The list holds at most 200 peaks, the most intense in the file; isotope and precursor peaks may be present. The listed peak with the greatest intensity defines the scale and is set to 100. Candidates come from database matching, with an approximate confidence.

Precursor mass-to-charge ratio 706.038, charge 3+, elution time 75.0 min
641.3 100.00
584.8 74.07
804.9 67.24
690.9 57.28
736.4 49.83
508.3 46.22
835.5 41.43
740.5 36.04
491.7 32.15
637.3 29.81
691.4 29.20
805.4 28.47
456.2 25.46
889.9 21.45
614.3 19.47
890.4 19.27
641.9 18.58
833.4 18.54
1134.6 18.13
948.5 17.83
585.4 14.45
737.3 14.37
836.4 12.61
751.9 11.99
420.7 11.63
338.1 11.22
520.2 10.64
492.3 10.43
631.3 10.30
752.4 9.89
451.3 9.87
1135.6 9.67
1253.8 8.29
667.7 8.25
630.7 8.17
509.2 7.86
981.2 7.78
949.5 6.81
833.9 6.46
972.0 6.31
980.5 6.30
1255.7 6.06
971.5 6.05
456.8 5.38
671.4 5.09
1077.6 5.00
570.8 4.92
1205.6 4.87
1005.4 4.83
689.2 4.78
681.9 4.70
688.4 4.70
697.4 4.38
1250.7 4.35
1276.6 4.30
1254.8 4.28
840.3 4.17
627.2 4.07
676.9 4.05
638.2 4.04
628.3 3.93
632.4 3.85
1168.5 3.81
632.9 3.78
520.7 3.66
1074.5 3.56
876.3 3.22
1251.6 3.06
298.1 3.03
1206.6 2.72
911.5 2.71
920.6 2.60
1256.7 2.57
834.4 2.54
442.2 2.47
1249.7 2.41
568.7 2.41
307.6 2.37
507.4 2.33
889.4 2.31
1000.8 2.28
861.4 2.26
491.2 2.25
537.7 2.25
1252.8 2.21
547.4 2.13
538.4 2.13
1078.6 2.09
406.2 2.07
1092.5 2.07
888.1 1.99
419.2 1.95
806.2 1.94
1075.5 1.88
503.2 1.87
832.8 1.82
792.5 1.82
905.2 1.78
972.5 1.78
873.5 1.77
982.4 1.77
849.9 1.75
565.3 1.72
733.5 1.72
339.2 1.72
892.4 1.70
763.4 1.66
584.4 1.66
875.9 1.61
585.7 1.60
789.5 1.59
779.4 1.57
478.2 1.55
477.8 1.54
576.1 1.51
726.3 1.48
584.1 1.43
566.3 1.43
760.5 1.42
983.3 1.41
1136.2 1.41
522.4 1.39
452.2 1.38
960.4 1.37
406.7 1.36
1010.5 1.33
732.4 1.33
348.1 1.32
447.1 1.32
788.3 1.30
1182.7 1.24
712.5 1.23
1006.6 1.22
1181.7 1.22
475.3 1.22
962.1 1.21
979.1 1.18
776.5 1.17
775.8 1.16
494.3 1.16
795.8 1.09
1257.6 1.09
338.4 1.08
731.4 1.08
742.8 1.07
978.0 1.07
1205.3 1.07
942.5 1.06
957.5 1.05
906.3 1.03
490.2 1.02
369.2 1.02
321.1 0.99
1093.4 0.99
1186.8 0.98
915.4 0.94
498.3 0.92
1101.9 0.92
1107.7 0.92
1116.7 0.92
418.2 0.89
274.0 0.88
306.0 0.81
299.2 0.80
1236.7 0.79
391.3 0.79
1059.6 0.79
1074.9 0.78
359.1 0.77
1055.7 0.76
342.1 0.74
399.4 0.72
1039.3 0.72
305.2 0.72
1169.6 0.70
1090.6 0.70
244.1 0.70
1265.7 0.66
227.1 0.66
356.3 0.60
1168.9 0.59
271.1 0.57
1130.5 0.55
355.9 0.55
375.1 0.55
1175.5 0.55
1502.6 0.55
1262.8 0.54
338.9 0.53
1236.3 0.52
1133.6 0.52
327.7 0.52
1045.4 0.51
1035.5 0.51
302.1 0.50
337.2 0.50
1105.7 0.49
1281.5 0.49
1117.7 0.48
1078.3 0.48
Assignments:
- 338.1: y2 +YR
- 451.3: y3 +L
- 508.3: y4 +G
- 637.3: y5 +E
- 736.4: y6 +V
- 835.5: y7 +V
- 948.5: y8 +L
- 1077.6: y9 +E
- 1134.6: y10 +G
- 1205.6: y11 +A
- 1276.6: y12 +A
- 751.9: y14^2 +PE
- 442.2: b1 +[TMTpro]-H
- 614.3: b3 +GD
- 307.6: b3^2
- 840.3: b5 +PE
- 420.7: b5^2
- 911.5: b6 +A
- 456.2: b6^2
- 491.7: b7^2 +A
- 520.2: b8^2 +G
- 1168.5: b9 +E
- 584.8: b9^2
- 641.3: b10^2 +L
- 690.9: b11^2 +V
- 740.5: b12^2 +V
- 804.9: b13^2 +E
- 833.4: b14^2 +G
- 889.9: b15^2 +L
- 971.5: b16^2 +Y
- 681.9: b11-H2O^2
- 452.2: y3 13C
- 509.2: y4 13C
- 638.2: y5 13C
- 737.3: y6 13C
- 836.4: y7 13C
- 949.5: y8 13C
- 1135.6: y10 13C
- 1206.6: y11 13C
ID: [TMTpro]-HGDPEAAGELVVEGLYR
Assignment confidence: near certain
PTMs: a TMTpro tag on the N-terminus
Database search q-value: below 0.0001
Measured neutral mass: 2115.092 Da
Order not shown by the fragments: G2-D3, P4-E5

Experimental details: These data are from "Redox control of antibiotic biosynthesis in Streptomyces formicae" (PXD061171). The sample under study is from Streptomyces formicae. Sample details: material: whole-cell biomass; medium: SFM agar; time: 5 days growth. Proteolysis: trypsin. Fragmentation was carried out by CID, with Orbitrap Eclipse as the instrument. Fragment m/z values are accurate only to about 0.5.